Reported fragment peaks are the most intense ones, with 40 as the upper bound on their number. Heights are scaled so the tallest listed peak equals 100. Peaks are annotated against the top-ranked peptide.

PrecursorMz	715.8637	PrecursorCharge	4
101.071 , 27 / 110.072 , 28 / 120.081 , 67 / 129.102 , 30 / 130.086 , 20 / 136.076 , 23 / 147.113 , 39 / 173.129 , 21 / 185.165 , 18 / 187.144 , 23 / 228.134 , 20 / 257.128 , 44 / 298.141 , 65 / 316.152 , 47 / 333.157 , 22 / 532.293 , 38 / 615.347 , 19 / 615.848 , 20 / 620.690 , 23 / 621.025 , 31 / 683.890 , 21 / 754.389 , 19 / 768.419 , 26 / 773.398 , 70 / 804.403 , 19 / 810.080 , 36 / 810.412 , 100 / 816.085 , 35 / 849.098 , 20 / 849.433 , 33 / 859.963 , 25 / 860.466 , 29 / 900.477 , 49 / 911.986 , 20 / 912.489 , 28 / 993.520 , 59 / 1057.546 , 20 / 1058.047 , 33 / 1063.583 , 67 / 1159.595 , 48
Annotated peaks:
147.113  y1+
900.477  y16++
993.520  y17++
1057.546  y18++
754.389  y19+++
1159.595  y20++
773.398  y20+++
816.085  y21+++
849.098  y22+++
316.152  b3+
129.102  y1-H2O+
130.086  y1-NH3+
298.141  b3-H2O+
228.134  int. VQ
333.157  int. QGF
101.071  Q immonium
120.081  F immonium
849.433  y22+++ isotope
1058.047  y18++ isotope
Call: DSIVQGFQWGTREGPLCDELIRNVK 0.90
Molecular formula: C125H198N36O39S | Theoretical neutral mass: 2859.4338 Da | Error: -2.8 ppm | Share of listed intensity explained: 52% | Bond coverage: 8 of 24 | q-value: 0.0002 | Organism: Mus musculus | Measured neutral mass: 2859.426 Da

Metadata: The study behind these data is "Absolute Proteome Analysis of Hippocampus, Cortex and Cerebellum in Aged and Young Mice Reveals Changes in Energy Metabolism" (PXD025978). Source species: Mus musculus. The sample: strain: C57BL/10J; extract: SDS lysate, MED FASP LysC and trypsin digest. Proteolytic enzyme: trypsin. Acquired on Q Exactive HF with HCD.